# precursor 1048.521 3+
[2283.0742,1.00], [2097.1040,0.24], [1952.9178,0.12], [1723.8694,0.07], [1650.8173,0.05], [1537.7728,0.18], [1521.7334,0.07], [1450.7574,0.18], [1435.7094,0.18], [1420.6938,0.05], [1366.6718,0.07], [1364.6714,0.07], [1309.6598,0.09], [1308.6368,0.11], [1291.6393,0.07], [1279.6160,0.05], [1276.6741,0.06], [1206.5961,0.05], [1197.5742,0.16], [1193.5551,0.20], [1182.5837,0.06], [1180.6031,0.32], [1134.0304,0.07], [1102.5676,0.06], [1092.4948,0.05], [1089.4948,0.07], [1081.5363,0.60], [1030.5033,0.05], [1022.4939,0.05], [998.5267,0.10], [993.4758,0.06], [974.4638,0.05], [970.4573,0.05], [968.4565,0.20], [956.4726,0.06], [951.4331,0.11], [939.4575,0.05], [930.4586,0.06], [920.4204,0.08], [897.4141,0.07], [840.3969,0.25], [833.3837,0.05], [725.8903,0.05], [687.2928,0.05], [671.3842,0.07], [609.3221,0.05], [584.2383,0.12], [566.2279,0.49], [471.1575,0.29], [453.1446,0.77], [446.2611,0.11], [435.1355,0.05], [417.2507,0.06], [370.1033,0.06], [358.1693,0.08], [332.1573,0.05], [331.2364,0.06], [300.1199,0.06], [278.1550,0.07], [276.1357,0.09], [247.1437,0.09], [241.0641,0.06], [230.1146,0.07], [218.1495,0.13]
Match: AAPSDSSASTVDYQLLTQQVIQC(+57.02)AYDIAK, 90%
Modified residues: carbamidomethylation on C23
Elemental formula: C135H215N35O49S
Theoretical neutral mass: 3142.5129 Da
Explained intensity: 27%
Bonds covered: 10 of 28
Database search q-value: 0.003
Protein match: ARF GTPase-activating protein GIT1 isoform X1 (git1, A0A0R4IPR8)
Species: Danio rerio
Residues whose order the peaks leave open: A1-A8, S9-L16, T17-Q19, C23-A24, A28-K29
Interpreted peaks:
m/z 1081.5363: y9+
m/z 1180.6031: y10+
m/z 840.3969: y7+
m/z 968.4565: y8+
m/z 1537.7728: y13+
m/z 218.1495: y2+
m/z 446.2611: y4+
m/z 951.4331: y8-NH3+
m/z 358.1693: TQQ internal
m/z 1291.6393: y11-NH3+
m/z 300.1199: PSD internal
m/z 331.2364: y3+
m/z 687.2928: b8+
m/z 609.3221: y5+

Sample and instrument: Origin (species): Danio rerio. The sample: material: regenerating mandible tissue. The protease here was trypsin. Source instrument: Q Exactive HF. Processing: isotope clusters collapsed and converted to charge 1; other peaks left as measured.